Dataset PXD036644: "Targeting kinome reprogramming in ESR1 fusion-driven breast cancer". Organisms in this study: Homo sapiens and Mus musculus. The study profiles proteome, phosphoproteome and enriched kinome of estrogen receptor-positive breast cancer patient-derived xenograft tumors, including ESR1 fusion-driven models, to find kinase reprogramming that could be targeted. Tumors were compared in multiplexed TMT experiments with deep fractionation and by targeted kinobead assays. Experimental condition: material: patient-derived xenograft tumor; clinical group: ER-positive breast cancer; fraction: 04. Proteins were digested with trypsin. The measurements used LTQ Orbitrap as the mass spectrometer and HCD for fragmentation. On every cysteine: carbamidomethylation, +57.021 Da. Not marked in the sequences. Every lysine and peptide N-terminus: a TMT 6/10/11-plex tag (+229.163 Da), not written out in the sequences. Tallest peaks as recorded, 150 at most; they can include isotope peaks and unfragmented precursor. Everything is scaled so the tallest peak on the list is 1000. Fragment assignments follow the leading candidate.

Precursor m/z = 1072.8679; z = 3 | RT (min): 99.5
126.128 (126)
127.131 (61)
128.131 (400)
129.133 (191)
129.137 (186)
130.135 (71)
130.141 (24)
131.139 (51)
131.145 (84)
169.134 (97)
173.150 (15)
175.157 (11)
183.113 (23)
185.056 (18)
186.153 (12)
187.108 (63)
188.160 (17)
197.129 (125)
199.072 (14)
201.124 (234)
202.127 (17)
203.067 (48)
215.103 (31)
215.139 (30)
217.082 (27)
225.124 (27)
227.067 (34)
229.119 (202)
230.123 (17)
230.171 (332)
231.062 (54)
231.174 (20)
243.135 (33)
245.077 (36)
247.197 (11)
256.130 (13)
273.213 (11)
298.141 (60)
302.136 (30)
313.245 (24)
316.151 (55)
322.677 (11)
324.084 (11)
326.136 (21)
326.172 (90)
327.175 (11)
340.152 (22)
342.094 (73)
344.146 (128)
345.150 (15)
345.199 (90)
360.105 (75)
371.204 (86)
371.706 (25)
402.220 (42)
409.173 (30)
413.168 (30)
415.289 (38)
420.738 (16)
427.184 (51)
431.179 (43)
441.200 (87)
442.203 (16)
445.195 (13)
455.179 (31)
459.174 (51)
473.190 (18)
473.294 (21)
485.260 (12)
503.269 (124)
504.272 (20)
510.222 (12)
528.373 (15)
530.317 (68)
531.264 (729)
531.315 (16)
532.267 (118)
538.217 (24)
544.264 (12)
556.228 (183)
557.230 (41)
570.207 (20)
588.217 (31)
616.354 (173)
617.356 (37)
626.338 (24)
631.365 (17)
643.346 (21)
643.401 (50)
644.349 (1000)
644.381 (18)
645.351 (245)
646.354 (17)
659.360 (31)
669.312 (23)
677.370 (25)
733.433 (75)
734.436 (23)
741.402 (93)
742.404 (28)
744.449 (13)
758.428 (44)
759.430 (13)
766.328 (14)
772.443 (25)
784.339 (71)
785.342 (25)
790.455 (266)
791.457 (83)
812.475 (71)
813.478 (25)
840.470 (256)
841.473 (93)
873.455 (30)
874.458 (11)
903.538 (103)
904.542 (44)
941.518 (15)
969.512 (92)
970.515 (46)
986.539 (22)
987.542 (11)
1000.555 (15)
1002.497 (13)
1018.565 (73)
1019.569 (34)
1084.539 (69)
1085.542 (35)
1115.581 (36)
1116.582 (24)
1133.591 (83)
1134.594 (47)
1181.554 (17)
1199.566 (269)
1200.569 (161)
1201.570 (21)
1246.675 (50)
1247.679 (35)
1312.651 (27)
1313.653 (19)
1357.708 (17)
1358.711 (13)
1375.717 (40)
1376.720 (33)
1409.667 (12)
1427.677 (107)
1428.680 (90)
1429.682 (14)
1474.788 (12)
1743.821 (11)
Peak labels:
m/z 733.433: y4+
m/z 790.455: y5+ +G
m/z 903.538: y6+ +L
m/z 1018.565: y7+ +D
m/z 1133.591: y8+ +D
m/z 1246.675: y9+ +L
m/z 1375.717: y10+ +E
m/z 1474.788: y11+ +V
m/z 345.199: b1+ +D
m/z 402.220: b2+ +G
m/z 531.264: b3+ +E
m/z 644.349: b4+ +L
m/z 741.402: b5+ +P
m/z 840.470: b6+ +V
m/z 969.512: b7+ +E
m/z 1084.539: b8+ +D
m/z 1199.566: b9+ +D
m/z 1312.651: b10+ +I
m/z 1427.677: b11+ +D
m/z 243.135: y2-H2O+
m/z 772.443: y5-H2O+
m/z 1000.555: y7-H2O+
m/z 1115.581: y8-H2O+
m/z 1357.708: y10-H2O+
m/z 626.338: b4-H2O+
m/z 1181.554: b9-H2O+
m/z 1409.667: b11-H2O+
m/z 503.269: a3+
m/z 616.354: a4+
m/z 812.475: a6+
m/z 941.518: a7+
m/z 169.134: int. PV-CO
m/z 183.113: int. LS-H2O
m/z 185.056: int. SD-H2O
m/z 187.108: int. DV-CO
m/z 197.129: int. PV
m/z 201.124: int. LS
m/z 203.067: int. SD
m/z 215.103: int. DV
m/z 217.082: int. ED-CO
m/z 227.067: int. ED-H2O
m/z 229.119: int. VE
m/z 231.062: int. DD
m/z 245.077: int. ED
m/z 298.141: int. DLS-H2O
m/z 302.136: int. SDV
m/z 316.151: int. DLS
m/z 326.136: int. VED-H2O
m/z 326.172: int. PVE
m/z 342.094: int. EDD-H2O
m/z 344.146: int. VED
m/z 360.105: int. EDD
m/z 415.289: int. GK
m/z 431.179: int. DLSD
m/z 441.200: int. PVED
m/z 459.174: int. VEDD
m/z 473.190: int. EDDI
m/z 473.294: int. KD
m/z 528.373: int. LGK
m/z 530.317: int. GKD
m/z 556.228: int. PVEDD
m/z 643.401: int. DLGK
m/z 659.360: int. GKDE
m/z 669.312: int. PVEDDI
m/z 230.171: cleaved tag
m/z 126.128: tag reporter
m/z 127.131: tag reporter
m/z 128.131: tag reporter
m/z 129.133: tag reporter
m/z 129.137: tag reporter
m/z 130.135: tag reporter
m/z 130.141: tag reporter
m/z 131.139: tag reporter
m/z 131.145: tag reporter
m/z 202.127: int. LS isotope
m/z 230.123: int. VE isotope
m/z 231.174: cleaved tag isotope
m/z 327.175: int. PVE isotope
m/z 345.150: int. VED isotope
m/z 442.203: int. PVED isotope
m/z 504.272: a3+ isotope
m/z 531.315: int. GKD isotope
m/z 532.267: b3+ isotope
m/z 557.230: int. PVEDD isotope
m/z 617.356: a4+ isotope
m/z 645.351: b4+ isotope
m/z 646.354: b4+ 2nd isotope
m/z 734.436: y4+ isotope
m/z 742.404: b5+ isotope
m/z 791.457: y5+ isotope
m/z 813.478: a6+ isotope
m/z 841.473: b6+ isotope
m/z 904.542: y6+ isotope
m/z 970.515: b7+ isotope
m/z 1019.569: y7+ isotope
m/z 1085.542: b8+ isotope
m/z 1116.582: y8-H2O+ isotope
m/z 1134.594: y8+ isotope
m/z 1200.569: b9+ isotope
m/z 1201.570: b9+ 2nd isotope
m/z 1247.679: y9+ isotope
m/z 1313.653: b10+ isotope
m/z 1358.711: y10-H2O+ isotope
m/z 1376.720: y10+ isotope
m/z 1428.680: b11+ isotope
m/z 1429.682: b11+ 2nd isotope
Best hit: DGELPVEDDIDLSDVELDDLGKDEL, 99%
PTMs: only the fixed ones
Elemental formula: C132[13C]8H224N28[15N]2O55
Calculated mass: 3215.5862 Da
Precursor mass error: -1.4 ppm
Matched intensity: 90%
Bond coverage: 19 of 24
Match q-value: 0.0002
Source protein: Protein disulfide-isomerase A6 (PDIA6, Q15084)
Location: 416-440